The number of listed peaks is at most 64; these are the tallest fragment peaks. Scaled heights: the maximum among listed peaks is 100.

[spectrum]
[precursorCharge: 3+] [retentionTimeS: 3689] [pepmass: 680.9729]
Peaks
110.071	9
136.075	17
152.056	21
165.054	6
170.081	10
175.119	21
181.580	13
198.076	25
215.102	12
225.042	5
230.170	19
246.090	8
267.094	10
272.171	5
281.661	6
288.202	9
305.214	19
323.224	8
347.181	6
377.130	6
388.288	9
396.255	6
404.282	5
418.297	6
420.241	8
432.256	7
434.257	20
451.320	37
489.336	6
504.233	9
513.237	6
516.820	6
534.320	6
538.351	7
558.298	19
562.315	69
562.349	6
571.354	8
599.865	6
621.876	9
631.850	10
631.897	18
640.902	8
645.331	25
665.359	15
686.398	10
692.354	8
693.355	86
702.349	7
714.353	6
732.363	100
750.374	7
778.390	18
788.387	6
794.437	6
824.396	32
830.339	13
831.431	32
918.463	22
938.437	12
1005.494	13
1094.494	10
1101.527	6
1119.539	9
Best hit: [+304.2071]-EQMMNSSVSSGS[+79.9663]GSLR [0.90] or [+304.2071]-EQMMNSSVSSGSGS[+79.9663]LR [0.05]
Positional isomers that this scan does not fully resolve.
Modified residues: a TMTpro tag on the N-terminus and phosphorylation on S12
Chemical formula: C71[13C]7H135N22[15N]2O33PS2
Calculated mass: 2039.8978 Da
Share of listed intensity explained: 57%
Bonds covered: 9 of 15
Source protein: Disks large homolog 1 (Dlg1, Q811D0)
Residues: 562-577
Peaks accounted for under the best match: y8-H3PO4+ 732.363 | b3+ 693.355 | b2+ 562.315 | b4+ 824.396 | y9-H3PO4+ 831.431 | y7-H3PO4+ 645.331 | y10-H3PO4+ 918.463 | y1+ 175.119 | b1+ 434.257 | whole tag 305.214 | y6-H3PO4+ 558.298 | a3+ 665.359 | y11-H3PO4+ 1005.494 | y8+ 830.339 | b5+ 938.437 | b7-H2O+ 1094.494 | y12-H3PO4+ 1119.539 | y2+ 288.202 | internal-MN 246.090 | y4+ 432.256 | internal-MMN 377.130 | a2+ 534.320

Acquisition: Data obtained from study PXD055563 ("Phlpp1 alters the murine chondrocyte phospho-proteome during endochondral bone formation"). Taxon: Mus musculus. Recorded for this sample: material: chondrocytes; extract: phosphopeptide enriched (Fe-NTA); fraction: 03. Protease: trypsin. Data were collected on Orbitrap Fusion Lumos.